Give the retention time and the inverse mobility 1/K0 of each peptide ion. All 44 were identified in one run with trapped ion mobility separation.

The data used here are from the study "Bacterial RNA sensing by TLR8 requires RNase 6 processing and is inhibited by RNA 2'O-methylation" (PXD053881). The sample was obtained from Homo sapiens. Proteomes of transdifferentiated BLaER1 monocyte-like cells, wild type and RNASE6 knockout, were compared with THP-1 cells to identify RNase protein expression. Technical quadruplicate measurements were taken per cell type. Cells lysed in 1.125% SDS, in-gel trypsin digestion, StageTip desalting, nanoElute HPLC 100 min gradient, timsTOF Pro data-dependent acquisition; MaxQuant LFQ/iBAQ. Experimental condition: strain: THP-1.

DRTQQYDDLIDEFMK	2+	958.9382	81.3	1.126
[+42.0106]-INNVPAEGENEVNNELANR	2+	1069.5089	60.9	1.156
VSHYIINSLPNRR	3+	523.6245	25.9	0.834
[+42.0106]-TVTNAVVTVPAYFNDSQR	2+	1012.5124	83.5	1.154
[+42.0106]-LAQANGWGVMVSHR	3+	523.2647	56.7	0.815
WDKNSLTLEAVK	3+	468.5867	46.1	0.766
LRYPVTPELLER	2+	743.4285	57.6	1.026
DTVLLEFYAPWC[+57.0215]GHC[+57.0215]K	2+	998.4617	82.4	1.208
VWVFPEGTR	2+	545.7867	57.1	0.867
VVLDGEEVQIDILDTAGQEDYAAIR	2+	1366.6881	86.6	1.360
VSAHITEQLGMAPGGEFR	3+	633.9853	53.1	0.863
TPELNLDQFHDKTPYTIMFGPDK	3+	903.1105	78.2	1.037
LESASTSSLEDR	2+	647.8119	18.0	0.939
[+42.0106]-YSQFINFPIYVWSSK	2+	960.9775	94.7	1.130
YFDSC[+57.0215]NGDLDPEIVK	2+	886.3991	60.0	1.086
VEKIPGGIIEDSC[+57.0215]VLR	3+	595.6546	59.7	0.815
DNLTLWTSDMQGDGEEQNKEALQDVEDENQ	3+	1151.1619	77.8	1.017
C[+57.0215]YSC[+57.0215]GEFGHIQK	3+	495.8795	21.3	0.808
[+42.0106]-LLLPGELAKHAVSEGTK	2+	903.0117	67.2	1.203
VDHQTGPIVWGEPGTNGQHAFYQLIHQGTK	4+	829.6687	70.4	1.037
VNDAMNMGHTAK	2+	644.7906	8.4	0.978
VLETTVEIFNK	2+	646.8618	60.4	0.946
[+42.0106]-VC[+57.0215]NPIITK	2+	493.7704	35.3	0.828
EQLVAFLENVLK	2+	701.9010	91.7	1.005
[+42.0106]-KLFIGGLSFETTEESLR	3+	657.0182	75.0	0.895
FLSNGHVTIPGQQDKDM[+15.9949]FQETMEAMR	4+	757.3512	66.7	0.886
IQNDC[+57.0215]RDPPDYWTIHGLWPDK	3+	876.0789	70.9	0.953
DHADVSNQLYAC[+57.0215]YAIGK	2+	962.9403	52.5	1.125
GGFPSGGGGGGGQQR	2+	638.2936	8.5	0.899
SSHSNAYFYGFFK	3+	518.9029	62.8	0.791
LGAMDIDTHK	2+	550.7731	19.9	0.870
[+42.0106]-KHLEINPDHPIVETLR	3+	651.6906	47.3	0.906
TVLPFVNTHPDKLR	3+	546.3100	47.1	0.799
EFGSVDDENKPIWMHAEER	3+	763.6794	50.0	0.911
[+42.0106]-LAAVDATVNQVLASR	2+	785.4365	81.2	1.069
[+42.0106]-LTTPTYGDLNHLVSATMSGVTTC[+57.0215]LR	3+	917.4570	89.3	1.019
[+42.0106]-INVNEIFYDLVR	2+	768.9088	95.0	1.019
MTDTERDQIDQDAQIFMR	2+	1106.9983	65.8	1.199
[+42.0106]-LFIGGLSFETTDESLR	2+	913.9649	91.9	1.100
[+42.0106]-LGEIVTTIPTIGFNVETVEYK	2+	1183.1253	91.4	1.290
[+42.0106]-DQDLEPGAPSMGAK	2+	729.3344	38.9	0.968
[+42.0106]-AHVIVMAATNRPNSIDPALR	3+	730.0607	56.0	0.912
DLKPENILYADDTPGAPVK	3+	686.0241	64.4	0.862
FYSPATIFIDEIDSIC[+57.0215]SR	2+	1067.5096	94.8	1.209